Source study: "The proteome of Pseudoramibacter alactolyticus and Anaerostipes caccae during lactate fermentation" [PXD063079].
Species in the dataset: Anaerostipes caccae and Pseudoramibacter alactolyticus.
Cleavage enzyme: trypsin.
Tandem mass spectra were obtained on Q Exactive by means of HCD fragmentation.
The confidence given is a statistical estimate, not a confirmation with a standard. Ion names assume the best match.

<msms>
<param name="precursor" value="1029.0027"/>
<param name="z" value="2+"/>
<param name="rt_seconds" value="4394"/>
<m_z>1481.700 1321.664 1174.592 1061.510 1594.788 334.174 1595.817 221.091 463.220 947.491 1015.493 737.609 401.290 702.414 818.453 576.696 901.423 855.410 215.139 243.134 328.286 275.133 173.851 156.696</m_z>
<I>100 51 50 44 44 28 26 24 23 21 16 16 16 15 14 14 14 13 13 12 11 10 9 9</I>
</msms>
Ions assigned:
| m/z | ion |
|---|---|
| 1481.700 | y12 |
| 1321.664 | y11 |
| 1174.592 | y10 |
| 1061.510 | y9 |
| 1594.788 | y13 |
| 334.174 | b3 |
| 221.091 | b2 |
| 463.220 | b4 |
| 401.290 | y3 |
| 702.414 | y6 |
| 215.139 | internal-LE-CO |
| 243.134 | internal-LE |
Best candidate: GYLELC(+57.02)FLDEDVSDLLR, probability 99%
Elemental formula: C91H141N21O31S
Monoisotopic mass: 2055.9823 Da
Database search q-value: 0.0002
Source protein: HEPN domain protein (ANACAC_03553, B0MIU8)
Taxon: Anaerostipes caccae
Measured neutral mass: 2055.991 Da
Stretches of unproven order: G1-Y2, D9-D11, V12-D14, L15-R17